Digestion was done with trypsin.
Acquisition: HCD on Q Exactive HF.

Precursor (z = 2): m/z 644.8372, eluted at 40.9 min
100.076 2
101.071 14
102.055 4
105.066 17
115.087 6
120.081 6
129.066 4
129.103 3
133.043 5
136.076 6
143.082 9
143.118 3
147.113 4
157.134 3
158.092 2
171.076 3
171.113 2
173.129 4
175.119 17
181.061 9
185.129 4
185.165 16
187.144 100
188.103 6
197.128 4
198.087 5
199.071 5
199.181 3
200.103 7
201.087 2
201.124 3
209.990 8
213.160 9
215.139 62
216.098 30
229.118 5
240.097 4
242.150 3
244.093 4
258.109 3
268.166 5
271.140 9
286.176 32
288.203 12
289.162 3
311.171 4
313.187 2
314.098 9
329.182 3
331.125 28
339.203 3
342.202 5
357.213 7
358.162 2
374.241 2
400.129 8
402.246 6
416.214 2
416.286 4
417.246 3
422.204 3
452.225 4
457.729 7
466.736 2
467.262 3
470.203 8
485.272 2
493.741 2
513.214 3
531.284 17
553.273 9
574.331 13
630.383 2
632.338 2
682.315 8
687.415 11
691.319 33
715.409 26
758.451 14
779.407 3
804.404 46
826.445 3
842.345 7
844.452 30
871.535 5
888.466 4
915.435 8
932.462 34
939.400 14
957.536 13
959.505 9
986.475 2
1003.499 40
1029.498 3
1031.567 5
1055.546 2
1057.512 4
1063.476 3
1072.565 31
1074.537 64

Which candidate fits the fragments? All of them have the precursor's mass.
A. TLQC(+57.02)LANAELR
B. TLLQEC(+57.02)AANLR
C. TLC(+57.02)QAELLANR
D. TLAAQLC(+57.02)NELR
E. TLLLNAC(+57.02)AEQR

Option D.

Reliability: very high
Peak annotations:
187.14: a2
1074.54: y9
215.14: b2
804.40: y6
1003.50: y8
932.46: y7
691.32: y5
286.18: b3
216.10: internal NE-CO
175.12: y1
531.28: y4
101.07: Q immonium
288.20: y2
271.14: internal AAQ
143.08: internal AA
915.44: y7-NH3
357.21: b4
457.73: y7-H2O++
200.10: internal AQ
115.09: internal AA-CO
268.17: b3-H2O
133.04: C(cam) immonium
185.13: internal LA
102.06: E immonium
1057.51: y9-NH3
197.13: b2-H2O
244.09: internal NE
417.25: y3
157.13: internal LA-CO
339.20: b4-H2O
242.15: internal QL
467.26: b5-H2O
466.74: y7++
986.48: y8-NH3
313.19: internal AQL
493.74: y8-NH3++
158.09: y1-NH3
485.27: b5